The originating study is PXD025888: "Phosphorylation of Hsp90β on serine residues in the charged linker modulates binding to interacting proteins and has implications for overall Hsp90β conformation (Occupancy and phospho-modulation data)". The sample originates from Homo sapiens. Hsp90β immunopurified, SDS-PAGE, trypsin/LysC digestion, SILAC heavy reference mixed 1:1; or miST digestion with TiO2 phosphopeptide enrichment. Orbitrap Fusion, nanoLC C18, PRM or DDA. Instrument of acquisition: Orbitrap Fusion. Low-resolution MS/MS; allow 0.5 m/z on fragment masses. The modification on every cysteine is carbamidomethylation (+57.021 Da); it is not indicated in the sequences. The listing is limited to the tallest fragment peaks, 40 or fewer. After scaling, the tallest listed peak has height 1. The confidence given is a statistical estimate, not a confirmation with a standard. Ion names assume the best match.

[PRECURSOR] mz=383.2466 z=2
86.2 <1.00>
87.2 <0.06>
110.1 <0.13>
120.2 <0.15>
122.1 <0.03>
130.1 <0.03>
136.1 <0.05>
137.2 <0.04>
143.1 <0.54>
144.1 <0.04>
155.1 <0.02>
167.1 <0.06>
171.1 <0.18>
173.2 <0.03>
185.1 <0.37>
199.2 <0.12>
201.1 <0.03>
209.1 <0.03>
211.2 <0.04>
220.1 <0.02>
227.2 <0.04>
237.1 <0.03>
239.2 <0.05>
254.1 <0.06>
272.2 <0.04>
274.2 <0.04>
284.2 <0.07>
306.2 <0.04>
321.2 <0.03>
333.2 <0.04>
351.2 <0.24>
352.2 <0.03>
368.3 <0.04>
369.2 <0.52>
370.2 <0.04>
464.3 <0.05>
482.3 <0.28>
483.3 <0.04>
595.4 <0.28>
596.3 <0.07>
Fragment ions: {"imm L/I": 86.2, "a2": 143.1, "y3": 369.2, "y1": 185.1, "y5": 595.4, "y4": 482.3, "y3-H2O": 351.2, "b2": 171.1, "y5 13C": 596.3, "b3": 284.2, "y2-H2O": 254.1, "y1-H2O": 167.1, "y4-H2O": 464.3, "y2": 272.2, "y4 13C": 483.3, "y3 13C": 370.2}
Shortlist:
  GLLLPSR(+10.01) - 99%
PTMs: a heavy SILAC label on R7; Precursor error: +0.3 ppm; Cleavages seen: 5 of 6; Protein match: Tubulin-specific chaperone D (TBCD, Q9BTW9); Location: 430-436; Protein's organism: Homo sapiens; Precursor neutral mass: 764.479 Da